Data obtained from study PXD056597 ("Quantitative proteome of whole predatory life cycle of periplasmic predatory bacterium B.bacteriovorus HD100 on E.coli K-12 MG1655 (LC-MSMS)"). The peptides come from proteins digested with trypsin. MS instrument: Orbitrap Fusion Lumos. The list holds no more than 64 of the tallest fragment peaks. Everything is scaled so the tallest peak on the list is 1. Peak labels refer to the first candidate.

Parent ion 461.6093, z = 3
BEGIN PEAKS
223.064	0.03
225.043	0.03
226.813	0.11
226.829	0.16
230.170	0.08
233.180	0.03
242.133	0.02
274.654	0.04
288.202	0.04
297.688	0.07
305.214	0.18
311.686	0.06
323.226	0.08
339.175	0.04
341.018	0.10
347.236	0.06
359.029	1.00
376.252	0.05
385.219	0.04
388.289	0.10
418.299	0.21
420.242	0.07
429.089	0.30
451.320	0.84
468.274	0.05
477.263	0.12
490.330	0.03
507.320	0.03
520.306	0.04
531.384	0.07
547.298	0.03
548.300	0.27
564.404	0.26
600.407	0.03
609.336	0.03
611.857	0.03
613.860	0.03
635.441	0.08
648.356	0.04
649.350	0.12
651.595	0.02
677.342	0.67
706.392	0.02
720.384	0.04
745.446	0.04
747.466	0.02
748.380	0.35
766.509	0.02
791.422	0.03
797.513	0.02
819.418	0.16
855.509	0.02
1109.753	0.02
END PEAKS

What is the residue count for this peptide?
Number of residues: 8.

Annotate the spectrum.
451.320 -> y1+ +K[+304.2071], 564.404 -> y2+ +I, 635.441 -> y3+ +A, 420.242 -> b1+ +[+304.2071]-D, 477.263 -> b2+ +G, 548.300 -> b3+ +A, 677.342 -> b4+ +E, 748.380 -> b5+ +A, 819.418 -> b6+ +A, 520.306 -> a3+, 649.350 -> a4+, 720.384 -> a5+, 791.422 -> a6+, 305.214 -> intact tag

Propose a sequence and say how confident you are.
[+304.2071]-DGAEAAIK[+304.2071] (prob. 99%)

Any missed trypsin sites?
The peptide contains none.

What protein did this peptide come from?
Putative transcriptional regulator (Bd3101, Q6MIQ0), residues 50 to 57.

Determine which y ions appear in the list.
y1, y2 and y3.

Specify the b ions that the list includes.
b1, b2, b3, b4, b5 and b6.